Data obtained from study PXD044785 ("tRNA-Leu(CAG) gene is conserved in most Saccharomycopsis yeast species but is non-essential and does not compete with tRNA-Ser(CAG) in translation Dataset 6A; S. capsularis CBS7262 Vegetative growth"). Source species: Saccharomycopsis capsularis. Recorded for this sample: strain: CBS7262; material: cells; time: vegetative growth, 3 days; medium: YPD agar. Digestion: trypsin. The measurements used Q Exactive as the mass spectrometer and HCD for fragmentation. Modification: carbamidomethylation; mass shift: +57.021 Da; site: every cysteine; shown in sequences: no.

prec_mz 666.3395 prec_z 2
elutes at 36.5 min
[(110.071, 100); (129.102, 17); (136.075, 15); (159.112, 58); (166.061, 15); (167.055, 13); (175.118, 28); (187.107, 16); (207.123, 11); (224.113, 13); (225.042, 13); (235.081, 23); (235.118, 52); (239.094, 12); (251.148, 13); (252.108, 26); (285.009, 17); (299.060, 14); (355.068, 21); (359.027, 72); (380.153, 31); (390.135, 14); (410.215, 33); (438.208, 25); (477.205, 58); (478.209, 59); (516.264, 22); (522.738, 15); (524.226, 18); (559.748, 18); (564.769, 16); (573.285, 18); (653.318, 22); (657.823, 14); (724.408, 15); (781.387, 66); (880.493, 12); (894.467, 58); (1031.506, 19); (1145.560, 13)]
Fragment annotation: y1 +R = 175.118, y5 = 653.318, y6 +Q = 781.387, y7 +L = 894.467, y8 +H = 1031.506, y8++ = 516.264, y9 +N = 1145.560, y9++ = 573.285, b2 +SV = 187.107, b4 +NH = 438.208, y9-NH3++ = 564.769, a2 = 159.112, a4 = 410.215, parent-NH3++ = 657.823, int(NH-CO) = 224.113, int(HL) = 251.148, int(NH) = 252.108, imm. H = 110.071, imm. Y = 136.075
Suggested sequence: SVNHLQEVSYR (confidence 0.99)
PTMs: none
Theoretical neutral mass: 1330.6630 Da
Precursor mass error: +1.1 ppm
Matched intensity: 52%
Bond coverage: 6 of 10